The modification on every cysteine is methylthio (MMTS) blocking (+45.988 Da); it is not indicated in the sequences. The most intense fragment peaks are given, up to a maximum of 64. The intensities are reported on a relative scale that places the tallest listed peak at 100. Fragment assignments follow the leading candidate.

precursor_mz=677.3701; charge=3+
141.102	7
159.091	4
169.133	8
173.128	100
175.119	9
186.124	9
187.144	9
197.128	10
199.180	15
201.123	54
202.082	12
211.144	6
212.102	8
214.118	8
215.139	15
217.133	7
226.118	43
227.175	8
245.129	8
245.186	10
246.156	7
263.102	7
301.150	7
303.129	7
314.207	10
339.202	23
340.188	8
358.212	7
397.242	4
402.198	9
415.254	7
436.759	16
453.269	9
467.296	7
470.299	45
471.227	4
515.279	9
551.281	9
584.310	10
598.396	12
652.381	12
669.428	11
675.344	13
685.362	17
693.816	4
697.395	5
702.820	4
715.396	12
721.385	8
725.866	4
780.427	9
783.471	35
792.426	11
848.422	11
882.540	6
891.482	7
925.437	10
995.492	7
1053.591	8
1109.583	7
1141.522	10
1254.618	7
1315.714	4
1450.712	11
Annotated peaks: 245.186 = y2+ +LL, 470.299 = y4+ +PQ, 598.396 = y5+ +K, 669.428 = y6+ +A, 783.471 = y7+ +N, 882.540 = y8+ +V, 201.123 = b2+ +SI, 314.207 = b3+ +L, 415.254 = b4+ +T, 715.396 = b7+ +SNV, 227.175 = y2-H2O+, 453.269 = y4-NH3+, 397.242 = b4-H2O+, 173.128 = a2+, 186.124 = internal NV-CO, 187.144 = internal LT-CO, 197.128 = internal LT-H2O, 202.082 = internal SN, 214.118 = internal NV, 215.139 = internal LT, 226.118 = internal PQ, 263.102 = internal FD, 301.150 = internal SNV, 303.129 = internal TSN, 339.202 = internal PQL, 402.198 = internal TSNV, 467.296 = internal KPQL
Top hit: SILTSNVFDGNVNAKPQLL
Posterior probability: 0.99
Lower-ranked matches: none
PTMs: none
Formula: C90H148N24O29
Calculated mass: 2029.0844 Da
Precursor mass error: +2.0 ppm
Matched intensity: 61%
Bond coverage: 10 of 18
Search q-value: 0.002
Source protein: Clathrin heavy chain (CHC1, P22137)
Taxon: Saccharomyces cerevisiae
Precursor neutral mass: 2029.088 Da

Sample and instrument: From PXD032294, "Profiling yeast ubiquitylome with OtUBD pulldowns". Derived from Saccharomyces cerevisiae. The sample: material: whole cell lysate, affinity pulldown eluate; medium: YPD; time: mid-exponential phase. Proteolysis: trypsin. Measurements were performed with Q Exactive as the instrument.